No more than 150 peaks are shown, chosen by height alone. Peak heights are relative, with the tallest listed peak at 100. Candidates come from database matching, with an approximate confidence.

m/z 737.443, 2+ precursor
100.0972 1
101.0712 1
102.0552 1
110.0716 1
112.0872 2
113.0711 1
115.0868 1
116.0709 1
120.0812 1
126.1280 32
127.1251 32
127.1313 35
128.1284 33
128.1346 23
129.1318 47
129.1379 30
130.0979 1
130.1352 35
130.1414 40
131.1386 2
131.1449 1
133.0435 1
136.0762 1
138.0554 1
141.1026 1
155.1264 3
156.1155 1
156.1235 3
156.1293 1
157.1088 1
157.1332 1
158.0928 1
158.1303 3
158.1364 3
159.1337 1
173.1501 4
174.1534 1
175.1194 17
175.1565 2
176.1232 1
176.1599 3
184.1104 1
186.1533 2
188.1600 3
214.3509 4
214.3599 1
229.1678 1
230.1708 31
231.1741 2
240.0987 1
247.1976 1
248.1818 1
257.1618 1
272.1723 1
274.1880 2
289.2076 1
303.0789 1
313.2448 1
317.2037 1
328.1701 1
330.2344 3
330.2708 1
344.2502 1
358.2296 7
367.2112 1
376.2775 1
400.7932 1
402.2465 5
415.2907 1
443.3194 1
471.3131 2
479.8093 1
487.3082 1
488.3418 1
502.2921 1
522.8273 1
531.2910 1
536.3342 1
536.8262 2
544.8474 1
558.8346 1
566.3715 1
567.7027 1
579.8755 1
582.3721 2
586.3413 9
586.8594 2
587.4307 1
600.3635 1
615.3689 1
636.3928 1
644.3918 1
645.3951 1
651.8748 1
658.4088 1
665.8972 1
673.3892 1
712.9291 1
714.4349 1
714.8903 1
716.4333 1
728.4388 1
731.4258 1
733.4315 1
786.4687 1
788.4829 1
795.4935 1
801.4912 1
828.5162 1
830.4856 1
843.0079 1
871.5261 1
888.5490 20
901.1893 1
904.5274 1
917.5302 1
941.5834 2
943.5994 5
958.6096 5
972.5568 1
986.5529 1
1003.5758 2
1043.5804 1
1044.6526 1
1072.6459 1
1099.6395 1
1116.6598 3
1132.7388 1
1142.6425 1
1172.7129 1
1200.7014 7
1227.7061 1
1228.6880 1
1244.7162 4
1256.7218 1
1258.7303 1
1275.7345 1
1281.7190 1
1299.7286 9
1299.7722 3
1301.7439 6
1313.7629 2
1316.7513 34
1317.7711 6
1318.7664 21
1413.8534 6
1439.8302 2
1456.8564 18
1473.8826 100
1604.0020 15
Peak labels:
175.1194 → y1 +R
274.1880 → y2 +V
402.2465 → y3 +Q
531.2910 → y4 +E
888.5490 → y5 +K[TMT6plex]
1003.5758 → y6 +D
502.2921 → y6++
1116.6598 → y7 +L
558.8346 → y7++
358.2296 → b1 +[TMT6plex]-Q
471.3131 → b2 +L
586.3413 → b3 +D
943.5994 → b4 +K[TMT6plex]
1072.6459 → b5 +E
536.8262 → b5++
1200.7014 → b6 +Q
1299.7722 → b7 +V
157.1088 → y1-H2O
158.0928 → y1-NH3
257.1618 → y2-NH3
871.5261 → y5-NH3
986.5529 → y6-NH3
1099.6395 → y7-NH3
330.2344 → a1
443.3194 → a2
1044.6526 → a5
1172.7129 → a6
728.4388 → precursor-H2O++
1473.8826 → precursor
615.3689 → internal K[TMT6plex]EQ
714.4349 → internal K[TMT6plex]EQV
101.0712 → imm Q
102.0552 → imm E
112.0872 → imm R-NH3
230.1708 → cleaved tag
126.1280 → reporter
127.1251 → reporter
127.1313 → reporter
128.1284 → reporter
128.1346 → reporter
129.1318 → reporter
129.1379 → reporter
130.1352 → reporter
130.1414 → reporter
131.1386 → reporter
131.1449 → reporter
176.1232 → y1 iso1
231.1741 → cleaved tag iso1
Best hit: [TMT6plex]-QLDK[TMT6plex]EQVR
Posterior probability: 99%
Modified residues: a TMT 6/10/11-plex tag on the N-terminus and a TMT 6/10/11-plex tag on K4
Elemental formula: C58[13C]8H114N16[15N]2O19
Explained intensity: 71%
Cleavages seen: 7 of 7
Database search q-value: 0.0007
Observed mass: 1472.871 Da

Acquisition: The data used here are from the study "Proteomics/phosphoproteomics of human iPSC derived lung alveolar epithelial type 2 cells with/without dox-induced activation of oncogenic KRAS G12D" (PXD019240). Taxon: Homo sapiens. Conditions of this sample: strain: iPSC line with NKX2-1 GFP and SFTPC tdTomato reporters; material: iPSC-derived alveolar epithelial type 2 cells; genotype: doxycycline-inducible KRAS G12D in AAVS1; extract: whole proteome; tmt mix: doxycycline vs vehicle. The protease here was trypsin. Note that the instrument was Q Exactive HF-X. Fragment m/z values are singly charged equivalents where a charge could be assigned, and as recorded otherwise.